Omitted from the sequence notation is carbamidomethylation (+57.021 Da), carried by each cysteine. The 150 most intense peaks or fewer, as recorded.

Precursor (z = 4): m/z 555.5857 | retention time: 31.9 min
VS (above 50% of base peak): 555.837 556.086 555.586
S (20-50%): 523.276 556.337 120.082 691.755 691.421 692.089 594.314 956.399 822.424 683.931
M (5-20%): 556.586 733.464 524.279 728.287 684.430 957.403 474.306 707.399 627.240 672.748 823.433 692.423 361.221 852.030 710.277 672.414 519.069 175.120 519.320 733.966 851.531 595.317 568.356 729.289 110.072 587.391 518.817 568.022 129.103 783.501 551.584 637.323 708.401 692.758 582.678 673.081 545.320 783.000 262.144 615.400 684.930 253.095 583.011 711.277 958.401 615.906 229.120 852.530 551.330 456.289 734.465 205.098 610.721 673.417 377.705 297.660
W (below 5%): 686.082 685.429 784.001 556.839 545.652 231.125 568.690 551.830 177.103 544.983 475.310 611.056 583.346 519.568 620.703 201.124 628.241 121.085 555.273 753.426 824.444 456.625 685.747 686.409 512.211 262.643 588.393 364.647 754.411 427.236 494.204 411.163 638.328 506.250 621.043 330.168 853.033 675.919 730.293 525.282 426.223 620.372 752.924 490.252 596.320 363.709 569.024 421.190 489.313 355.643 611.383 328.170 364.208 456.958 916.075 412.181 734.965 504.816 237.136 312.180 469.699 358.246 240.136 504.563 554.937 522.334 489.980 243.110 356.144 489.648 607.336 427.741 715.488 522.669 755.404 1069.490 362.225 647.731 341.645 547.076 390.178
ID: FGGQKHVVHMRVKKLLVSR
Estimated confidence: secure, 99%
Modified residues: none
Theoretical neutral mass: 2218.2997 Da
Share of listed intensity explained: 69%
Bond coverage: 13 of 18
Source protein: Disintegrin and metalloproteinase domain-containing protein 21 (ADAM21, Q9UKJ8)
Taxon: Homo sapiens
Matched peaks: 555.84 is p⁴⁺+i; 556.09 is p⁴⁺+2i; 555.59 is p⁴⁺; 556.34 is p⁴⁺+3i; 120.08 is immonium F; 691.76 is y(18)³⁺+i; 691.42 is y(18)³⁺; 692.09 is y(18)³⁺+2i; 683.93 is y(11)²⁺; 733.46 is y(12)²⁺; 524.28 is internal VHMR; 684.43 is y(11)²⁺+i; 474.31 is y(4); 672.75 is y(17)³⁺+i; 692.42 is y(18)³⁺+3i; 361.22 is y(3); 852.03 is y(14)²⁺+i; 672.41 is y(17)³⁺; 519.07 is y(18)⁴⁺+i; 175.12 is y(1); 519.32 is y(18)⁴⁺+2i; 733.97 is y(12)²⁺+i; 851.53 is y(14)²⁺; 568.36 is y(14)³⁺+i; 110.07 is immonium H; 587.39 is y(5); 518.82 is y(18)⁴⁺; 568.02 is y(14)³⁺; 783.50 is y(13)²⁺+i; 551.58 is p-NH3⁴⁺+i; 637.32 is b(6)-H2O; 582.68 is b(15)³⁺; 673.08 is y(17)³⁺+2i; 545.32 is b(14)³⁺+i; 783.00 is y(13)²⁺; 615.40 is y(10)²⁺; 684.93 is y(11)²⁺+2i; 583.01 is b(15)³⁺+i; 615.91 is y(10)²⁺+i; 852.53 is y(14)²⁺+2i; 551.33 is p-NH3⁴⁺; 456.29 is y(11)³⁺; 734.47 is y(12)²⁺+2i; 205.10 is b(2); 610.72 is y(15)³⁺; 673.42 is y(17)³⁺+3i; 377.71 is b(7)²⁺; 685.43 is y(11)²⁺+3i; 784.00 is y(13)²⁺+2i; 545.65 is b(14)³⁺+2i; 568.69 is y(14)³⁺+2i; 551.83 is p-NH3⁴⁺+2i; 177.10 is a(2); 544.98 is b(14)³⁺; 475.31 is y(4)+i; 611.06 is y(15)³⁺+i; 583.35 is b(15)³⁺+2i; 519.57 is y(18)⁴⁺+3i; 620.70 is b(16)³⁺+i; 121.09 is immonium F+i; 753.43 is b(13)²⁺+i; 456.63 is y(11)³⁺+i; 588.39 is y(5)+i; 427.24 is b(8)²⁺; 638.33 is b(6)-H2O+i; 621.04 is b(16)³⁺+2i; 853.03 is y(14)²⁺+3i; 525.28 is internal VHMR+i; 620.37 is b(16)³⁺; 752.92 is b(13)²⁺; 569.02 is y(14)³⁺+3i; 489.31 is y(12)³⁺; 328.17 is b(6)²⁺; 456.96 is y(11)³⁺+2i; 734.97 is y(12)²⁺+3i; 504.82 is y(17)⁴⁺+i; 237.14 is internal HV; 358.25 is y(6)²⁺; 504.56 is y(17)⁴⁺; 522.33 is y(13)³⁺; 489.98 is y(12)³⁺+2i; 243.11 is internal GGQ; 489.65 is y(12)³⁺+i; 427.74 is b(8)²⁺+i; 715.49 is y(6); 522.67 is y(13)³⁺+i; 362.23 is y(3)+i; 390.18 is b(4)

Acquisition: Sample: Homo sapiens. The protease used was trypsin. Tandem mass spectra were obtained by HCD.